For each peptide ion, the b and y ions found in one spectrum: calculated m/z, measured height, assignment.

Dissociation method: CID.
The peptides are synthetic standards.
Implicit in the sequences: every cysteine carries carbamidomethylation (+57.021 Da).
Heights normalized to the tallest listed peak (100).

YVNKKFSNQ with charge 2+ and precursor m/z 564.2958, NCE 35
[865.45,100] "y7"
[433.23,81] "y7(2+)"
[434.24,48] "b7(2+)"
[482.76,43] "y8(2+)"
[623.31,43] "y5"
[263.14,38] "b2"
[505.28,33] "b4"
[491.26,29] "b8(2+)"
[751.41,24] "y6"
[780.44,24] "b6"
[981.52,24] "b8"
[495.22,19] "y4"
[867.47,19] "b7"
[261.12,14] "y2"
[377.18,14] "b3"
[633.37,14] "b5"
[964.52,10] "y8"
[348.15,5] "y3"
[390.72,5] "b6(2+)"

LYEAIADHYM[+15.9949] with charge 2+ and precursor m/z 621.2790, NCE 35
[652.24,100] "y5"
[965.40,73] "y8"
[590.32,60] "b5"
[836.36,46] "y7"
[581.20,45] "y4"
[765.32,44] "y6"
[277.15,37] "b2"
[477.23,36] "b4"
[538.76,26] "b9(2+)"
[1076.50,19] "b9"
[661.36,17] "b6"
[406.20,16] "b3"
[466.18,13] "y3"
[913.44,11] "b8"
[329.12,10] "y2"
[483.21,6] "y8(2+)"
[564.74,6] "y9(2+)"
[776.38,6] "b7"
[1128.47,3] "y9"
[383.17,1] "y6(2+)"
[457.22,1] "b8(2+)"

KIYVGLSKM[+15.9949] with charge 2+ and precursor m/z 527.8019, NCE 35
[813.42,100] "y7"
[551.29,59] "y5"
[889.55,49] "b8"
[926.50,45] "y8"
[650.35,38] "y6"
[504.32,31] "b4"
[381.18,30] "y3"
[674.42,24] "b6"
[761.46,16] "b7"
[405.25,14] "b3"
[166.05,13] "y1"
[494.26,12] "y4"
[242.19,11] "b2"
[294.15,8] "y2"
[247.64,7] "y4(2+)"
[561.34,6] "b5"
[325.68,3] "y6(2+)"
[445.28,3] "b8(2+)"
[276.15,2] "y5(2+)"
[407.21,2] "y7(2+)"
[463.75,2] "y8(2+)"

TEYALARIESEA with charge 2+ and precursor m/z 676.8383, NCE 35
[632.31,100] "b11(2+)"
[1047.55,48] "b9"
[775.39,19] "y7"
[918.50,15] "b8"
[1134.58,15] "b10"
[649.32,13] "b6"
[704.36,13] "y6"
[306.13,12] "y3"
[578.28,11] "b5"
[805.42,11] "b7"
[888.48,11] "y8"
[561.79,10] "y10(2+)"
[1122.58,10] "y10"
[548.26,8] "y5"
[567.79,8] "b10(2+)"
[465.20,7] "b4"
[959.52,7] "y9"
[524.28,6] "b9(2+)"
[231.10,4] "b2"
[626.31,4] "y11(2+)"
[394.16,3] "b3"
[435.17,3] "y4"
[459.76,2] "b8(2+)"
[480.26,2] "y9(2+)"
[219.10,1] "y2"
[444.74,1] "y8(2+)"